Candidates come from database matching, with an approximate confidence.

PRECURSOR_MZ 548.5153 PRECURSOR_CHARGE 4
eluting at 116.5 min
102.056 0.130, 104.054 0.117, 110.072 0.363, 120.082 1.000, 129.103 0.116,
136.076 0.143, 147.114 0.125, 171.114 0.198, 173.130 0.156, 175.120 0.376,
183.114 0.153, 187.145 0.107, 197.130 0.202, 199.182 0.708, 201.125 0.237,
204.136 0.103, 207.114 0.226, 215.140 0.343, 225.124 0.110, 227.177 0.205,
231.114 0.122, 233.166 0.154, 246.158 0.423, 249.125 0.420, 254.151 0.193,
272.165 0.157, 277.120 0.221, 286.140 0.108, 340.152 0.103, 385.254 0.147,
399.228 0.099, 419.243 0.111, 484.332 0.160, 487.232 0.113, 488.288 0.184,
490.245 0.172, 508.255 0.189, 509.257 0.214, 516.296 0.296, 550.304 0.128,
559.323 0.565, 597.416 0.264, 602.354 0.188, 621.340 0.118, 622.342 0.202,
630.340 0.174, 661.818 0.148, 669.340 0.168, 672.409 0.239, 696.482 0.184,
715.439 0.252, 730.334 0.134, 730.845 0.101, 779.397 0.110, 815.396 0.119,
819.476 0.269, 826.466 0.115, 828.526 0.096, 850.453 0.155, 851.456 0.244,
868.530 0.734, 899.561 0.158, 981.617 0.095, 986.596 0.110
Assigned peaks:
175.120	y1+
419.243	y3+
516.296	y4+
630.340	y5+
826.466	y7+
661.818	y11++
487.232	y12+++
815.396	y14++
286.140	b3+
171.114	a2+
102.056	E immonium
104.054	M immonium
110.072	H immonium
120.082	F immonium
Proposed sequence: TPSFEGIHDIDMPVNPPFR plus a sodium ion in place of a proton (+21.982 Da), site not determined (moderate, 75%)
Observed mass: 2190.032 Da

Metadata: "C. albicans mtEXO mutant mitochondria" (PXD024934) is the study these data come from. The origin of the sample is Candida albicans. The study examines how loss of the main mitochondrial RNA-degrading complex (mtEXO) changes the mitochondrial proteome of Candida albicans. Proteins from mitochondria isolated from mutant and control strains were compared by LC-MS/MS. Sample details: material: isolated mitochondria; extract: FASP trypsin digest. Proteins were subjected to digestion with trypsin. Run on LTQ Orbitrap Elite, fragmented with HCD.